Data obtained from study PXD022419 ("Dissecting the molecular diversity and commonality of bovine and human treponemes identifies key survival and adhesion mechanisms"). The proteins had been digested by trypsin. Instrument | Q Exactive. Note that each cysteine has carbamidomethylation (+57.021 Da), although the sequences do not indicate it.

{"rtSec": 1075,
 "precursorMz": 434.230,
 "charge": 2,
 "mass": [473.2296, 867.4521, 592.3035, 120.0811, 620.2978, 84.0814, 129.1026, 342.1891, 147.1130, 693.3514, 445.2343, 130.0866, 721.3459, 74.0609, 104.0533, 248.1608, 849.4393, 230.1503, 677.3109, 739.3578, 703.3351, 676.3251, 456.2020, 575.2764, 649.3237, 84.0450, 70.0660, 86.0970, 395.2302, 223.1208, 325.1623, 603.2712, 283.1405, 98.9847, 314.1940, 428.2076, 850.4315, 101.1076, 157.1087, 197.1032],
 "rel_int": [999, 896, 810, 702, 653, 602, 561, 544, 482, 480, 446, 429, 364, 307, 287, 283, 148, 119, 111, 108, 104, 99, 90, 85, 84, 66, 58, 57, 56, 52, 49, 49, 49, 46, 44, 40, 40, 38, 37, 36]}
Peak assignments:
mz,ion
74.06,Imm-T
84.05,Imm-Q-NH3
84.08,Imm-K-NH3
101.11,Imm-K
104.05,Imm-M
120.08,Imm-F
129.10,y1-H2O
130.09,y1-NH3
147.11,y1
197.10,b2-NH3
230.15,y2-H2O
248.16,y2
314.19,a3
325.16,b3-NH3
342.19,b3
395.23,y3
445.23,a4
456.20,b4-NH3
473.23,b4
592.30,a5
603.27,b5-NH3
620.30,b5
693.35,a6
703.34,b6-H2O
721.35,b6
867.45,parent
Proposed peptide: RGQMFTK
Confidence: firm, 99%
Theoretical neutral mass: 866.4433 Da | Intensity explained: 90% | Backbone bonds with an ion: 4 of 6 | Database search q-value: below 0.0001 | Precursor neutral mass: 866.445 Da